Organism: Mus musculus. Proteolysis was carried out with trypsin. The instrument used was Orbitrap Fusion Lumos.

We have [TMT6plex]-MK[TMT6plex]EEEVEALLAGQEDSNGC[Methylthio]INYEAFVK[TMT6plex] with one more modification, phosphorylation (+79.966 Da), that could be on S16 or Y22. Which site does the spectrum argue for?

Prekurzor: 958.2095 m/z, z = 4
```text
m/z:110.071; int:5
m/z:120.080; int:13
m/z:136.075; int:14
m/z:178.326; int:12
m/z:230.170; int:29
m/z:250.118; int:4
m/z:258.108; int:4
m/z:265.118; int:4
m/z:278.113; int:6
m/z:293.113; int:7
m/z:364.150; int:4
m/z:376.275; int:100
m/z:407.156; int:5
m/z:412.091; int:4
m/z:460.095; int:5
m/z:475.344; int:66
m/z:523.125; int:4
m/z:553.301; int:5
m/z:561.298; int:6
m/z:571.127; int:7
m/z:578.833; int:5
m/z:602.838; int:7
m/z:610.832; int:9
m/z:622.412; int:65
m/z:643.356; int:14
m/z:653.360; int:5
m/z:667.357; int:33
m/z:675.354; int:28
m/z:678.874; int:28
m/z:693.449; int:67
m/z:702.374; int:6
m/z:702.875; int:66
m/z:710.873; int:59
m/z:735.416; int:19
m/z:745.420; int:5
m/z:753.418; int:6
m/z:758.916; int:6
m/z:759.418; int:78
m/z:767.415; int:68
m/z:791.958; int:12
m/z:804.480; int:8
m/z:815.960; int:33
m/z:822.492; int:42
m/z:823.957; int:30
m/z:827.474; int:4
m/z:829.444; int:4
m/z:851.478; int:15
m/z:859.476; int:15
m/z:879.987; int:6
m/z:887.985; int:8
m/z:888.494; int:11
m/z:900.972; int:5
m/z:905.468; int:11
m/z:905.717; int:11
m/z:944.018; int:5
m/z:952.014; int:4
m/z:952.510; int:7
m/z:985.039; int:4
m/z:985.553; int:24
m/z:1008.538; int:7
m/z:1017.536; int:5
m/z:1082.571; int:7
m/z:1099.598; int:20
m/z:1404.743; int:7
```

The modification is located at S16, i.e. [TMT6plex]-MK[TMT6plex]EEEVEALLAGQEDS[Phospho]NGC[Methylthio]INYEAFVK[TMT6plex]. There is a fit between y6 at 985.553 and y7 at 1099.598 and S16, and none between y6 at 985.553 and y7 at 1099.598 and Y22.

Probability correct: 90%
Fragment assignments: [(376.275, "y1"), (759.418, "b9 2+"), (693.449, "y4"), (702.875, "b8 2+"), (475.344, "y2"), (622.412, "y3"), (822.492, "y5"), (667.357, "b7 2+"), (815.960, "b10 2+"), (230.170, "tag ion"), (985.553, "y6"), (1099.598, "y7"), (851.478, "b11 2+"), (136.075, "imm Y"), (120.080, "imm F"), (804.480, "y5-H2O"), (1404.743, "b8"), (293.113, "internal-YE"), (1082.571, "y7-NH3"), (602.838, "b6 2+"), (1008.538, "b14 2+"), (879.987, "b12 2+"), (278.113, "internal-NY"), (944.018, "b13 2+"), (407.156, "internal-NYE"), (553.301, "b5 2+"), (265.118, "internal-YE-CO"), (250.118, "internal-NY-CO"), (364.150, "internal-YEA"), (258.108, "internal-QE")]